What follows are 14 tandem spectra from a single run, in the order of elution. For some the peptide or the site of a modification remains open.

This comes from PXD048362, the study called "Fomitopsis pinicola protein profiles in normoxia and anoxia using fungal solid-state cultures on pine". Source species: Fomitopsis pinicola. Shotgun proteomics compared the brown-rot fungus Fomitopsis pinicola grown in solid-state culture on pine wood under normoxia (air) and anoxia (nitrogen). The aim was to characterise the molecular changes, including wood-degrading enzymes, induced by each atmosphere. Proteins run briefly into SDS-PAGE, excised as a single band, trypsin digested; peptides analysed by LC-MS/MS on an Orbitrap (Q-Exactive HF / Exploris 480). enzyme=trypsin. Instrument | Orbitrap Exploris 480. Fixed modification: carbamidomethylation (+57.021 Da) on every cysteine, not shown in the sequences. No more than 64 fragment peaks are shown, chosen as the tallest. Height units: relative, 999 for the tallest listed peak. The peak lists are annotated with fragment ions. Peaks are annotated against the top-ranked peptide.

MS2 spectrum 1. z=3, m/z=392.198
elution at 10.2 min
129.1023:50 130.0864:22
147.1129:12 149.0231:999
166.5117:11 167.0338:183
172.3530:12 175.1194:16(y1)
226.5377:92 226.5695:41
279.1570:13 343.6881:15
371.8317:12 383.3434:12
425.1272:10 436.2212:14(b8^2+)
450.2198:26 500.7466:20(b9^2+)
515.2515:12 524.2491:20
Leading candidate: KRLDDDAGER
Est. probability: 35%
Other contenders: VDRLHDYEK (prob. 10%); something else (prob. 55%)
The fragments do not clearly separate these candidates.
Observed mass: 1173.572 Da

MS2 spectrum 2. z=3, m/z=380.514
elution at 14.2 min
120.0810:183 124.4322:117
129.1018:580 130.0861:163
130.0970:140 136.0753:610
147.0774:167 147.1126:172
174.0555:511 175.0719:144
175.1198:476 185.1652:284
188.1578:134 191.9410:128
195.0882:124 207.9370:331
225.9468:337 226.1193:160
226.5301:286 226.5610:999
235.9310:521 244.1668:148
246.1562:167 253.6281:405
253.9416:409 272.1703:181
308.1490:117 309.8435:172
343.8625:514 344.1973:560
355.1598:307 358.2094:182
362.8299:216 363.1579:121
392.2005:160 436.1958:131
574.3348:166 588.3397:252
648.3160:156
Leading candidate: unassigned
Observed mass: 1138.520 Da

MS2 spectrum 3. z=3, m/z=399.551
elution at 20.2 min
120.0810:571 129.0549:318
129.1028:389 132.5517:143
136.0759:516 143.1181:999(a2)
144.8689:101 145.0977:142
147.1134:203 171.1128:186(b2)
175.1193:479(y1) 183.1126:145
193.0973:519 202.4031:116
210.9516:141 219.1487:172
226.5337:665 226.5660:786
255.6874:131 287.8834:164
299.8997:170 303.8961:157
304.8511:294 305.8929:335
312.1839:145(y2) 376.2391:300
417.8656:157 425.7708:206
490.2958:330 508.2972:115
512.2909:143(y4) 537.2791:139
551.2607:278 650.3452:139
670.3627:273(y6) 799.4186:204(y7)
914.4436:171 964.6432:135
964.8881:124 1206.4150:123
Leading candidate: AVLNEGTISHR
Est. probability: 85%
Other contenders: something else (prob. 15%)
Elemental formula: C50H85N17O17
Theoretical neutral mass: 1195.6309 Da
Observed mass: 1195.631 Da

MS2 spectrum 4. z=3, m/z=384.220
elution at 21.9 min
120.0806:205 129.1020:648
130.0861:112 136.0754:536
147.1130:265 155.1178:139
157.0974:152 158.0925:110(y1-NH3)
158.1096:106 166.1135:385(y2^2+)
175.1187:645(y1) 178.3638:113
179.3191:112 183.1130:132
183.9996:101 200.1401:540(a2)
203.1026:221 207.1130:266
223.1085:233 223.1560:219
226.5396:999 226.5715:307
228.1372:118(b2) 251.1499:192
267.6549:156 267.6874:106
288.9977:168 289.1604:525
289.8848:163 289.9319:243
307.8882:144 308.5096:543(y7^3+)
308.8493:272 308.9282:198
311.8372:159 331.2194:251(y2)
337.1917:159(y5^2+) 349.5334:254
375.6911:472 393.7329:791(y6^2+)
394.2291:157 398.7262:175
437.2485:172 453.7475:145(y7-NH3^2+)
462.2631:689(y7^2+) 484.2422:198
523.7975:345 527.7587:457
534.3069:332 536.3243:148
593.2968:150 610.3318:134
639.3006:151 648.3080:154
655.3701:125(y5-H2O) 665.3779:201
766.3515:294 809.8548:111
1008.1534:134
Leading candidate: NLHLNLDRR
Est. probability: 75%
Other contenders: something else (prob. 25%)
Observed mass: 1149.638 Da

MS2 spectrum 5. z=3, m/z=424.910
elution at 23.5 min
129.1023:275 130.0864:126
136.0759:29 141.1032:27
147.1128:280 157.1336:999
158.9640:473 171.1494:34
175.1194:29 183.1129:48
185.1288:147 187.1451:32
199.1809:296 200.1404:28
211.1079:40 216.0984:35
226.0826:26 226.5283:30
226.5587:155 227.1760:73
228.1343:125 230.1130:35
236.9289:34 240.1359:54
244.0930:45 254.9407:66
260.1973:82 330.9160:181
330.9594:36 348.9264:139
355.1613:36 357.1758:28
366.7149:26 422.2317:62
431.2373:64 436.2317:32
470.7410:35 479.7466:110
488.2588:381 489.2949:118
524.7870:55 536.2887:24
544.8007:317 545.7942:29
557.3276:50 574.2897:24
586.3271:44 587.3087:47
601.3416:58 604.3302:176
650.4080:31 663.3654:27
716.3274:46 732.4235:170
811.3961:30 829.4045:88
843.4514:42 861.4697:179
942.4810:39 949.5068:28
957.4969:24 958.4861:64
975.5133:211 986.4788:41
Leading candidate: unassigned
Observed mass: 1271.708 Da

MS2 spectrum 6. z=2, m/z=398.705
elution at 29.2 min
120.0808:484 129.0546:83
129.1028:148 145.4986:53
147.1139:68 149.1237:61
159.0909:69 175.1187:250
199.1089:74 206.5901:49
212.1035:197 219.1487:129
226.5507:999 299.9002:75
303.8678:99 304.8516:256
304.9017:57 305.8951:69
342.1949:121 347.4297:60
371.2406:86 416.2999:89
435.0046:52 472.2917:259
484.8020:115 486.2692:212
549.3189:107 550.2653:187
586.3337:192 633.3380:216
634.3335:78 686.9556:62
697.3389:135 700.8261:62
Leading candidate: unassigned
Observed mass: 795.395 Da

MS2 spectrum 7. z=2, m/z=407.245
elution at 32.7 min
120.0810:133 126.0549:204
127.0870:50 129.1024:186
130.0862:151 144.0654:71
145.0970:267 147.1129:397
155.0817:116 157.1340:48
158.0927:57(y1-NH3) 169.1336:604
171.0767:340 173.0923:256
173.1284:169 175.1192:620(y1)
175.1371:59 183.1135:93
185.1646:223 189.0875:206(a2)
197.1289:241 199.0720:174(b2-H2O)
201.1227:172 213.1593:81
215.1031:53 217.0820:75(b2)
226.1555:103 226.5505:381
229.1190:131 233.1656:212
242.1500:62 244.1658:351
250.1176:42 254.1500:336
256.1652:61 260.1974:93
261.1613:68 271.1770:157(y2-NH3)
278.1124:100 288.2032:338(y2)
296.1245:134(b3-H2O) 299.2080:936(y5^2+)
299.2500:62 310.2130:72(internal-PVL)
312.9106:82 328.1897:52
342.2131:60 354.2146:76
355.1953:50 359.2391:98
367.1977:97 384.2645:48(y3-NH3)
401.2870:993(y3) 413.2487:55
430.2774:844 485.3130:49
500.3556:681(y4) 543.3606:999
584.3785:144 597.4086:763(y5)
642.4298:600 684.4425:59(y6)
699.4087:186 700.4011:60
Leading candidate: ESPVLLR
Est. probability: 95%
Other contenders: none in contention
Elemental formula: C36H64N10O11
Theoretical neutral mass: 812.4756 Da
Observed mass: 812.475 Da

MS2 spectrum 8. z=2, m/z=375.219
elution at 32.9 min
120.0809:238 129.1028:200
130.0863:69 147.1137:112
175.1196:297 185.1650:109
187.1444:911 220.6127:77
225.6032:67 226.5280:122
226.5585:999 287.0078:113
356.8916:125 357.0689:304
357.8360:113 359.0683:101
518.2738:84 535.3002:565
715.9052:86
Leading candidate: none found
Observed mass: 748.423 Da

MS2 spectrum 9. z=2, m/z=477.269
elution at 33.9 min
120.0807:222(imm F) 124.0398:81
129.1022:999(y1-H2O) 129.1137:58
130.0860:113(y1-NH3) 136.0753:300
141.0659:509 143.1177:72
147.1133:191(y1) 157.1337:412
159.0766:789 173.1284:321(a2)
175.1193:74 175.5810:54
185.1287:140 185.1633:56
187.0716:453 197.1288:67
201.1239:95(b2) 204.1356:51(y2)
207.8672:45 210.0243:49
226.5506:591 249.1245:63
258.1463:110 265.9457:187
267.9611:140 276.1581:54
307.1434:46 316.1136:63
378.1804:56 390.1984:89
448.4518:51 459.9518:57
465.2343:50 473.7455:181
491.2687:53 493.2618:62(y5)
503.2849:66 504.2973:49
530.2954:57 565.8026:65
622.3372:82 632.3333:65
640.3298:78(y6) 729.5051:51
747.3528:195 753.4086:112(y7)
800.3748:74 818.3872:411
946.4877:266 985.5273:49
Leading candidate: TVLFTTSGK
Est. probability: 85%
Other contenders: something else (prob. 15%)
Elemental formula: C43H72N10O14
Theoretical neutral mass: 952.5229 Da
Observed mass: 952.523 Da
Another precursor seems to contribute: GELAIKADELNEK/3 at m/z 477.26, with 187.0716 = b2, 276.1581 = y2, 390.1984 = y3, 503.2849 = y4, 747.3528 = y6, 818.3872 = y7, 946.4877 = y8

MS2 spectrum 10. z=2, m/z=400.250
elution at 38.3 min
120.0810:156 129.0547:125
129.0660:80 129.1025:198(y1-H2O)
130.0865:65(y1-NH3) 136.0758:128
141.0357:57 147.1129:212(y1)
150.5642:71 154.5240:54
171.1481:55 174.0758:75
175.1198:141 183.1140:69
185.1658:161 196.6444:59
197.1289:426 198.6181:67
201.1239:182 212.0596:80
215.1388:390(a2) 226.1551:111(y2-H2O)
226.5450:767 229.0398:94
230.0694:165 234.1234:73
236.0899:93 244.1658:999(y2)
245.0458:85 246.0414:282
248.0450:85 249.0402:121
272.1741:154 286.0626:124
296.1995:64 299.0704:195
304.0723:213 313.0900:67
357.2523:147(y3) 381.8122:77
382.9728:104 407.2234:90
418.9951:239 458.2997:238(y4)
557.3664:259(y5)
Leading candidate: EIVTLPK
Est. probability: 90%
Other contenders: none in contention
Elemental formula: C37H66N8O11
Theoretical neutral mass: 798.4851 Da
Observed mass: 798.485 Da

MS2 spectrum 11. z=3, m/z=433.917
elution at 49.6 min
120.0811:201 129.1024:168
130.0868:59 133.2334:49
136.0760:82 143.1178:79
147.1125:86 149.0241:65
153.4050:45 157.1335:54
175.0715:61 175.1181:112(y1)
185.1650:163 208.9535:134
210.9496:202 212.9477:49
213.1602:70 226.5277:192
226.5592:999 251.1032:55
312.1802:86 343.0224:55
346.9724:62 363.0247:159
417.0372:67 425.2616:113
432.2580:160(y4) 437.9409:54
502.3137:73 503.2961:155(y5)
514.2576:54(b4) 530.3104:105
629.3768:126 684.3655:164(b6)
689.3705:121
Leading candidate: EREVLGLASLGR
Est. probability: 90%
Other contenders: none in contention
Elemental formula: C55H98N18O18
Theoretical neutral mass: 1298.7306 Da
Observed mass: 1298.729 Da

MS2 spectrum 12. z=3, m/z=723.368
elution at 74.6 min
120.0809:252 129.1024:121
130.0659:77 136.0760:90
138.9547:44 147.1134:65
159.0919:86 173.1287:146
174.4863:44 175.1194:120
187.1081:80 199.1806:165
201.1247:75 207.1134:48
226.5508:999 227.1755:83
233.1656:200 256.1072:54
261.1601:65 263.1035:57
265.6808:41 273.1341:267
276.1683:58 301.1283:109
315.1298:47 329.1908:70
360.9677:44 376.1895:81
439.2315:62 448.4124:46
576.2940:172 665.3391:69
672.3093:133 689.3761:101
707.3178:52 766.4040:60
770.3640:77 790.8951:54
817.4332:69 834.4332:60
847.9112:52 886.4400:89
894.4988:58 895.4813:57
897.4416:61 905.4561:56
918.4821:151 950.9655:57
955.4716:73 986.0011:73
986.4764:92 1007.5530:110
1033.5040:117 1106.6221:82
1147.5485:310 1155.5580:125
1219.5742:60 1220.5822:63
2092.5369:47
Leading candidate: unknown
Observed mass: 2167.082 Da

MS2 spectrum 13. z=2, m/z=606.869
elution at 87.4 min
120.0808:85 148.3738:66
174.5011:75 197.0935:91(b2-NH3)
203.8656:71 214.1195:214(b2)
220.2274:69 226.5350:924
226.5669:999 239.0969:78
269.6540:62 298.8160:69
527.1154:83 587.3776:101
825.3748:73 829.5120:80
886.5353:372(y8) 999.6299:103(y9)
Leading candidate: NVLKLSPQSVK
Est. probability: 60%
Other contenders: something else (prob. 40%)
Observed mass: 1211.723 Da

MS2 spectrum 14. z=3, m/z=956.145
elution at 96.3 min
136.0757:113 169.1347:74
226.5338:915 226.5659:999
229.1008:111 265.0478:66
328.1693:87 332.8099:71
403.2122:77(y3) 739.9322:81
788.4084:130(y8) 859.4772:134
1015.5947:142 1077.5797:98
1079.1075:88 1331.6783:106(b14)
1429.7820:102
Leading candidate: ASAAAFHPPVDPAVPMVMFAAGSGLAPMR
Est. probability: 60%
Other contenders: something else (prob. 40%)
Observed mass: 2865.413 Da